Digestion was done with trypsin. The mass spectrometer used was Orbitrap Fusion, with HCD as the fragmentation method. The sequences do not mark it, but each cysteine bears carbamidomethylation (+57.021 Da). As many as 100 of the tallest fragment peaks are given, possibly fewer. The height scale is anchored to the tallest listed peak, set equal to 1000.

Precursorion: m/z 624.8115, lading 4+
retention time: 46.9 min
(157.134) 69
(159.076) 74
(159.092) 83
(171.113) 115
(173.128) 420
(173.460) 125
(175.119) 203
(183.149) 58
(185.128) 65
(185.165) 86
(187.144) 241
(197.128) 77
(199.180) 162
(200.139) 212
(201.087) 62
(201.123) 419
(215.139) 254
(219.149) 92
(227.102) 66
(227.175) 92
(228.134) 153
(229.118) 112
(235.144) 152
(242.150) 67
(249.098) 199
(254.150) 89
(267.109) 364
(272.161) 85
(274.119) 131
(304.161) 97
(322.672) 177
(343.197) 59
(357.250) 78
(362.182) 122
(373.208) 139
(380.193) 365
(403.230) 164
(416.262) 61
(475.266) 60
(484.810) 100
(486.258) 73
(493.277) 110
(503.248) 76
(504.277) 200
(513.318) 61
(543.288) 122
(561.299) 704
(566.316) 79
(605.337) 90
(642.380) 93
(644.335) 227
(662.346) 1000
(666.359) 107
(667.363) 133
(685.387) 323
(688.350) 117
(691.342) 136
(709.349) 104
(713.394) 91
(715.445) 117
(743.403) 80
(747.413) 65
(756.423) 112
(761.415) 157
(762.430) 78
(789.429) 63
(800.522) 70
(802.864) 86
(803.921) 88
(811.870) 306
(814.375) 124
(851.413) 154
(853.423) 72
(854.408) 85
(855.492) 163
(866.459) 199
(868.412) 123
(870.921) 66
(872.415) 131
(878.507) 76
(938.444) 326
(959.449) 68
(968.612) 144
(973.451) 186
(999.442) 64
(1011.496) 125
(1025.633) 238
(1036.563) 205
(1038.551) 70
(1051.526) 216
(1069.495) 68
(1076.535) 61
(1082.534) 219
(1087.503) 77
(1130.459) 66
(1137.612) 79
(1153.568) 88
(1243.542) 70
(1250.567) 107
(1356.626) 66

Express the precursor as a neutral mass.
Evaluating 4 × (m/z − 1.00728) gives 2495.217 Da.

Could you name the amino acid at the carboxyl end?
Arginine, written R.

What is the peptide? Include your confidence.
EHIISEYSQYKDEIVTGTVER (near certain)

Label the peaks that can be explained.
175.119 y1, 249.098 b2-H2O, 267.109 b2, 304.161 y2, 322.672 y6-H2O++, 362.182 b3-H2O, 380.193 b3, 403.230 y3, 475.266 b4-H2O, 486.258 internal-KDEI, 493.277 b4, 504.277 y4, 543.288 y5-H2O, 561.299 y5, 644.335 y6-H2O, 662.346 y6, 691.342 b6-H2O, 709.349 b6, 743.403 y7-H2O, 761.415 y7, 802.864 b13-H2O++, 811.870 b13++, 854.408 b7-H2O, 868.412 b14++, 872.415 b7, 959.449 b8, 1069.495 b9-H2O, 1087.503 b9, 1250.567 b10

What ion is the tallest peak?
At m/z 662.346: y6, corresponding to the last 6 residues (TGTVER), charge 1+.

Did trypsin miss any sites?
1 missed: after K11.

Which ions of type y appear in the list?
y1, y2, y3, y4, y5, y6 and y7.